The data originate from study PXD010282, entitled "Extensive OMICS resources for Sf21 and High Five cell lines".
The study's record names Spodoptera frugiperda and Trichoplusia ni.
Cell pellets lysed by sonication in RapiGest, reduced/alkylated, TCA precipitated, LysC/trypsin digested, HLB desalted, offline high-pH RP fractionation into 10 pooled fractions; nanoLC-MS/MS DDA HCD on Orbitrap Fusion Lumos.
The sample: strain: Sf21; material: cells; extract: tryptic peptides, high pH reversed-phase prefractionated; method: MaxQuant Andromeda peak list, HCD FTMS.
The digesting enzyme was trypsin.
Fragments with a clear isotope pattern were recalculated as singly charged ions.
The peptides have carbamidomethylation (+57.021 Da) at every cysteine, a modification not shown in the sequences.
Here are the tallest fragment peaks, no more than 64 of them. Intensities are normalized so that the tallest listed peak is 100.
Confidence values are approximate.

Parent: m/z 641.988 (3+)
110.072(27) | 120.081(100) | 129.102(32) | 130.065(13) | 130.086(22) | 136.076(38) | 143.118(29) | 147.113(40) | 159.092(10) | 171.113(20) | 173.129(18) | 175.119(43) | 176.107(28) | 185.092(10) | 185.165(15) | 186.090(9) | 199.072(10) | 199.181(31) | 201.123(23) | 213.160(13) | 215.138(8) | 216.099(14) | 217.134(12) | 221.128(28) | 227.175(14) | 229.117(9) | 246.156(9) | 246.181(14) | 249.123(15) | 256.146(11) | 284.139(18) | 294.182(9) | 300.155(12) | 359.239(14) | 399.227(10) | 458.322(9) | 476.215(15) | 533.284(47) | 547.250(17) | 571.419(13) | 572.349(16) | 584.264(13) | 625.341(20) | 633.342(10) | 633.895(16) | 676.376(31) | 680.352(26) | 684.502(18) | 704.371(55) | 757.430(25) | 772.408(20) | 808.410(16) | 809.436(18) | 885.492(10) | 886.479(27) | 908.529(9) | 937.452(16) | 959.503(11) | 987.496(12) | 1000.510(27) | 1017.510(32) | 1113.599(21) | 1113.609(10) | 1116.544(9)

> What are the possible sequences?
RFELSAPWEQFPNFR
Probability: 0.99

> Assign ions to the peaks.
imm. F (120.081) | imm. W (159.092) | y1 (175.119) | y4 (533.284) | b5 (633.342) | a6 (676.376) | y5 (680.352) | b6 (704.371) | y6 (808.410) | y7 (937.452) | b8 (987.496) | b9 (1116.544)